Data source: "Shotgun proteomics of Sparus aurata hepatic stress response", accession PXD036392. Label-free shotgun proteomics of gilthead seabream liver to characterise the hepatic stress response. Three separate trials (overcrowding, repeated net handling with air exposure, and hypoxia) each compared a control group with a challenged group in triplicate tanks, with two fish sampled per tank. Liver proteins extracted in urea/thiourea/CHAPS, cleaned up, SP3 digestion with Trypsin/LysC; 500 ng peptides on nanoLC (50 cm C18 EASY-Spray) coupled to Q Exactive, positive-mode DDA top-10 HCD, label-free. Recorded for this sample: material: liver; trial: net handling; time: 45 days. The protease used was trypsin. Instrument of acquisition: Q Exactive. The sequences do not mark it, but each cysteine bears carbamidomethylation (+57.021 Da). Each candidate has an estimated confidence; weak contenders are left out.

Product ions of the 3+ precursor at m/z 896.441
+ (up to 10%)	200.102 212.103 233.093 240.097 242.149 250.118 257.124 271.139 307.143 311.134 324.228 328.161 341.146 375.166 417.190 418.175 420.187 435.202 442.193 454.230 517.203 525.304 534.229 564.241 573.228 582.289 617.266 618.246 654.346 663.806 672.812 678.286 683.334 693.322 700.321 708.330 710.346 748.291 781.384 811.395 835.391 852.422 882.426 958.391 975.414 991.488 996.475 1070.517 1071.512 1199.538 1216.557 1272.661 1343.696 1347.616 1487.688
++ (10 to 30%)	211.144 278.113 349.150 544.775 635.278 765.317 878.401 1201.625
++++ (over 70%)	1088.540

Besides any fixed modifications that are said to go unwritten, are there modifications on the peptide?
No, none to report.

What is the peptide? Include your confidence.
YNAANTPNELQQAALPLLSNEQCK (confidence 0.99)

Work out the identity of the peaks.
m/z 200.102: int QA
m/z 211.144: int LP
m/z 212.103: int PN
m/z 242.149: int LQ
m/z 250.118: a2
m/z 257.124: int QQ
m/z 271.139: int QAA
m/z 278.113: b2
m/z 307.143: y2
m/z 324.228: int LPL
m/z 328.161: int QQA
m/z 341.146: int PNE
m/z 349.150: b3
m/z 417.190: y3-H2O
m/z 418.175: y3-NH3
m/z 420.187: b4
m/z 435.202: y3
m/z 442.193: int TPNE
m/z 454.230: int PNEL
m/z 517.203: b5-NH3
m/z 525.304: int PLLSN
m/z 534.229: b5
m/z 544.775: y9^2+
m/z 564.241: y4
m/z 582.289: int PNELQ
m/z 617.266: b6-H2O
m/z 618.246: b6-NH3
m/z 635.278: b6
m/z 654.346: int PLLSNE
m/z 678.286: y5
m/z 710.346: int PNELQQ
m/z 748.291: y6-NH3
m/z 765.317: y6
m/z 878.401: y7
m/z 958.391: b9-NH3
m/z 975.414: b9
m/z 991.488: y8
m/z 1071.512: y9-NH3
m/z 1088.540: y9
m/z 1199.538: b11-NH3
m/z 1201.625: y10
m/z 1216.557: b11
m/z 1272.661: y11
m/z 1343.696: y12

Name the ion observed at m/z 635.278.
The peak at m/z 635.278 is assigned to b6, which represents the first 6 residues (YNAANT), charge 1+.

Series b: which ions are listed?
b2, b3, b4, b5, b6, b9 and b11.

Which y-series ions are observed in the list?
y2, y3, y4, y5, y6, y7, y8, y9, y10, y11 and y12.

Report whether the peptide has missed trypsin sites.
No missed sites.